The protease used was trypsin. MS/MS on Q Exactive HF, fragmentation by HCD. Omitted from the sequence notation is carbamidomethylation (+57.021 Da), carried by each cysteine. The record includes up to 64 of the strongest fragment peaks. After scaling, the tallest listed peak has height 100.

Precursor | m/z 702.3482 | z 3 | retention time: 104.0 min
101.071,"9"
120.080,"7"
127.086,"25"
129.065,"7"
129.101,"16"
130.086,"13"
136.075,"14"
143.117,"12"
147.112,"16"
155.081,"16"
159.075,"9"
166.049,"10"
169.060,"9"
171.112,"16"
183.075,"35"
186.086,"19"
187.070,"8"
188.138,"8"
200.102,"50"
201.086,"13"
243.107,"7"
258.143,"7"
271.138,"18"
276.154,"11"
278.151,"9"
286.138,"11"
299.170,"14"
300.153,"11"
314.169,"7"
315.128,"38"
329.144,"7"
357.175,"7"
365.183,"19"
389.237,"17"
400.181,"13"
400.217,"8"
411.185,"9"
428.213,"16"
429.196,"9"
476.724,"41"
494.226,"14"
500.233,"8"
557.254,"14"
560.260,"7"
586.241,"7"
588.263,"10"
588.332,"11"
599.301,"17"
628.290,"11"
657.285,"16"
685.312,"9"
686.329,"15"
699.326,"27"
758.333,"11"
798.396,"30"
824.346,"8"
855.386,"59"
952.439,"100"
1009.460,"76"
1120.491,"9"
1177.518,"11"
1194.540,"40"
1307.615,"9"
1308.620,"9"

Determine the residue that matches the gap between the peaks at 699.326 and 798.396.
Subtraction gives 99.070, which matches the residue mass of valine (V) (99.068).

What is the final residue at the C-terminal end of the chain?
K = lysine.

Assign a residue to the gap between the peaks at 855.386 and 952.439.
The interval measures 97.053 and matches proline (P), residue mass 97.053.

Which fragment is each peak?
101.07 -> immonium Q | 127.09 -> internal-GP-CO | 129.10 -> y1-H2O+ | 130.09 -> y1-NH3+ | 136.08 -> immonium Y | 143.12 -> internal-AV-CO | 147.11 -> y1+ | 155.08 -> internal-GP | 159.08 -> internal-DA-CO | 171.11 -> internal-AV | 183.08 -> b2-NH3+ | 186.09 -> internal-GQ | 187.07 -> internal-DA | 200.10 -> b2+ | 201.09 -> internal-AE | 243.11 -> internal-GQG | 271.14 -> b3+ | 278.15 -> y2+ | 286.14 -> internal-DAV | 299.17 -> internal-LGQ | 300.15 -> internal-IDA | 314.17 -> internal-AEI | 329.14 -> y5++ | 365.18 -> y3+ | 400.18 -> b4+ | 429.20 -> internal-AEID | 476.72 -> y8++ | 494.23 -> y4+ | 560.26 -> y10-H2O++ | 588.26 -> internal-PPTYE | 628.29 -> b6+ | 657.29 -> y5+ | 699.33 -> b7+ | 758.33 -> y6+ | 798.40 -> b8+ | 855.39 -> y7+ | 952.44 -> y8+ | 1009.46 -> y9+ | 1120.49 -> y10-NH3+ | 1177.52 -> y11-NH3+ | 1194.54 -> y11+ | 1307.62 -> y12+ | 1308.62 -> y12+ isotope

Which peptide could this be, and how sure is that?
AQAEIDAVLGQGPPTYESMK [high]

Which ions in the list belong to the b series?
b2, b3, b4, b6, b7 and b8.

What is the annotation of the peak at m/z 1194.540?
The peak at m/z 1194.540 belongs to y11+, i.e. the last 11 residues (GQGPPTYESMK), charge 1+.